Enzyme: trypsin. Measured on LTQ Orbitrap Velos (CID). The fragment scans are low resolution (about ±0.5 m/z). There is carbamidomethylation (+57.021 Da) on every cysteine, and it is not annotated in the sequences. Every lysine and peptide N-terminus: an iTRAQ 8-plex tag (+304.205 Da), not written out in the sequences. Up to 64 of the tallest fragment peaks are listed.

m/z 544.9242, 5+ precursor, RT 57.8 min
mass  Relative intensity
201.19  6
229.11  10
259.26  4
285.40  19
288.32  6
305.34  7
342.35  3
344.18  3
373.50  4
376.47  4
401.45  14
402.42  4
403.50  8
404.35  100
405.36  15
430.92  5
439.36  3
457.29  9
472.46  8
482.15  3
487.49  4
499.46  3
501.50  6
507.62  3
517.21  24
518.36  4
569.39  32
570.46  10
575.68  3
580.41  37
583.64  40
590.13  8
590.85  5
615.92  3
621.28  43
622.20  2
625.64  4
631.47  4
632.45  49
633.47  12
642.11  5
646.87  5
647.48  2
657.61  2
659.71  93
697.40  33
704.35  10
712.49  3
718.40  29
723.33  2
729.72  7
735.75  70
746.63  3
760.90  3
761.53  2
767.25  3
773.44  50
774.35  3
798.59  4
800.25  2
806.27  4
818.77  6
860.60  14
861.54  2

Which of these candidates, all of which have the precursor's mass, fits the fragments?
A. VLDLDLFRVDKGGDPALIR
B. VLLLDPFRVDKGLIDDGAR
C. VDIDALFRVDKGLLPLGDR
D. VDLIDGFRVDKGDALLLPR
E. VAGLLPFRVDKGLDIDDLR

VLDLDLFRVDKGGDPALIR, candidate A.

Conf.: high, 99%
Assignments:
285.40 → y5^2
288.32 → y2
401.45 → y3
402.42 → y3 13C
404.35 → b1
405.36 → b1 13C
472.46 → y4
499.46 → b2-H2O
569.39 → y5
570.46 → y5 13C
583.64 → y13^3
615.92 → y9^2
621.28 → y14^3
632.45 → b3
633.47 → b3 13C
659.71 → y15^3
697.40 → y16^3
718.40 → b14^3
735.75 → y17^3
773.44 → y18^3
798.59 → y8
860.60 → b5
861.54 → b5 13C